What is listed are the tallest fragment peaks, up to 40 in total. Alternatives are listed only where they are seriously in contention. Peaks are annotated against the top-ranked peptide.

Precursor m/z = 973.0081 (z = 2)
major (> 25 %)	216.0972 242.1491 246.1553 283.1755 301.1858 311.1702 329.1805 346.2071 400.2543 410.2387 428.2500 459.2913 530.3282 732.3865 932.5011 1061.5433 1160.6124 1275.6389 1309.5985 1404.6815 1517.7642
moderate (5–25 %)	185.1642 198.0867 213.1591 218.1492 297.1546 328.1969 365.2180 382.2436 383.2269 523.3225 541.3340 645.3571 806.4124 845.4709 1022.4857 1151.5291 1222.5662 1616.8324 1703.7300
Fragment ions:
- 185.1642: LV-CO internal
- 198.0867: b3-H2O
- 213.1591: LV internal
- 216.0972: b3
- 218.1492: y2
- 301.1858: a4
- 311.1702: b4-H2O
- 328.1969: y3-H2O
- 329.1805: b4
- 346.2071: y3
- 400.2543: a5
- 410.2387: b5-H2O
- 428.2500: b5
- 459.2913: y4
- 523.3225: b6-H2O
- 530.3282: y5
- 541.3340: b6
- 645.3571: y6
- 732.3865: y7
- 845.4709: y8
- 932.5011: y9
- 1061.5433: y10
- 1160.6124: y11
- 1275.6389: y12
- 1404.6815: y13
- 1517.7642: y14
- 1616.8324: y15
Assignment: GGTLVLEDVESLSDALQAK (0.99)
Elemental formula: C83H141N21O32
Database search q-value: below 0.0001
Organism: Ruegeria pomeroyi
Observed mass: 1944.002 Da
Stretches of unproven order: G1-T3, A18-K19
Further peaks fit a co-eluting peptide: LQFDMSAETDAGVAFDAR, 2+, precursor 972.44. Ions: b2 242.1491, y2 246.1553, y8 806.4124, y10 1022.4857, y11 1151.5291, y12 1222.5662, y13 1309.5985

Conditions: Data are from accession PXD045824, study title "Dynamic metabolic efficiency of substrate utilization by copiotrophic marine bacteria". Organisms in this study: Alteromonas macleodii and Ruegeria pomeroyi DSS-3. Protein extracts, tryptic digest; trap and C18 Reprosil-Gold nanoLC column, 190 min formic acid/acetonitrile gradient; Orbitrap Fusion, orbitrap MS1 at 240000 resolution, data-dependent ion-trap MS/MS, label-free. Experimental condition: strain: DSS-3; material: cells; medium: acetate. Proteolysis was carried out with trypsin. The experiment used Orbitrap Fusion as its mass spectrometer.